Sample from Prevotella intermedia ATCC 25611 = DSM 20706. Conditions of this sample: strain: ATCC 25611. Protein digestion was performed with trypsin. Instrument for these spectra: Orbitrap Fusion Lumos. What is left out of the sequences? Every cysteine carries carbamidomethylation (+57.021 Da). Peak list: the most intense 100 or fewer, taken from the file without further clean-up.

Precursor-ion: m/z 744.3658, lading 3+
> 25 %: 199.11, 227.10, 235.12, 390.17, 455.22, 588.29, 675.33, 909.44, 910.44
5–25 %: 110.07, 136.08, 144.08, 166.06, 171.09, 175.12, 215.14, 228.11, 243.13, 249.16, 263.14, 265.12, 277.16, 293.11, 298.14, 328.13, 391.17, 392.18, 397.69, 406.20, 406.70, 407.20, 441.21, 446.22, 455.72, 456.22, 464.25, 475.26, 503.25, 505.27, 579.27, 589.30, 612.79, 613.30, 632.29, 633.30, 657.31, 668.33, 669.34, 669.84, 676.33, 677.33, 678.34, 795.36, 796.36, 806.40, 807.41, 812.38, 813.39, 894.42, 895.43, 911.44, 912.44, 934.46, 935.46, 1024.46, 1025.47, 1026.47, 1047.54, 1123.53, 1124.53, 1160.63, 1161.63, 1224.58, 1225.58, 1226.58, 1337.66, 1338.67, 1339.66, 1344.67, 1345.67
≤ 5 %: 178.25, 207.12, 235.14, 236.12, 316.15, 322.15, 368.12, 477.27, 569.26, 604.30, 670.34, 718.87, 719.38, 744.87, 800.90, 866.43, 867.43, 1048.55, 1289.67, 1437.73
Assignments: y1+ = 175.12 | y5+ = 588.29 | y6+ = 675.33 | y7+ = 812.38 | y8+ = 909.44 | y8++ = 455.22 | y9+ = 1024.46 | y10+ = 1123.53 | y11+ = 1224.58 | y11++ = 612.79 | y12+ = 1337.66 | y12++ = 669.34 | y13++ = 718.87 | b2+ = 227.10 | b3+ = 390.17 | b4+ = 503.25 | b5+ = 632.29 | b6+ = 795.36 | b7+ = 894.42 | y6-H2O+ = 657.31 | y7-H2O++ = 397.69 | y8-H2O++ = 446.22 | a2+ = 199.11 | a4+ = 475.26 | a5+ = 604.30 | a7+ = 866.43 | PH-CO internal = 207.12 | IT internal = 215.14 | PH internal = 235.12 | YV-CO internal = 235.14 | LE internal = 243.13 | YL-CO internal = 249.16 | YV internal = 263.14 | EY-CO internal = 265.12 | YL internal = 277.16 | EY internal = 293.11 | TVD-H2O internal = 298.14 | TVD internal = 316.15 | PHS internal = 322.15 | EYV internal = 392.18 | EYL internal = 406.20 | YVIT internal = 477.27 | LEYV internal = 505.27 | YLEY internal = 569.26 | Imm-H = 110.07 | Imm-Y = 136.08 | b2+ 13C = 228.11 | PH internal 13C = 236.12 | b3+ 13C = 391.17 | EYL internal 13C = 407.20 | y8++ 13C = 455.72 | y8++ 13C2 = 456.22 | y5+ 13C = 589.30 | y11++ 13C = 613.30 | b5+ 13C = 633.30 | y12++ 13C = 669.84 | y12++ 13C2 = 670.34 | y6+ 13C = 676.33 | y6+ 13C2 = 677.33 | y13++ 13C = 719.38 | b6+ 13C = 796.36 | y7+ 13C = 813.39 | b7+ 13C = 895.43 | y8+ 13C = 910.44 | y8+ 13C2 = 911.44 | y8+ 13C3 = 912.44 | y9+ 13C = 1025.47 | y9+ 13C2 = 1026.47 | y10+ 13C = 1124.53 | y11+ 13C = 1225.58 | y11+ 13C2 = 1226.58 | y12+ 13C = 1338.67 | y12+ 13C2 = 1339.66
Leading candidate: PEYLEYVITVDPHSPNMAR (near certain)
Mass error: +1.2 ppm
Bond coverage: 14 of 18
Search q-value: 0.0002
Precursor neutral mass: 2230.076 Da
Stretches of unproven order: P1-E2, P15-A18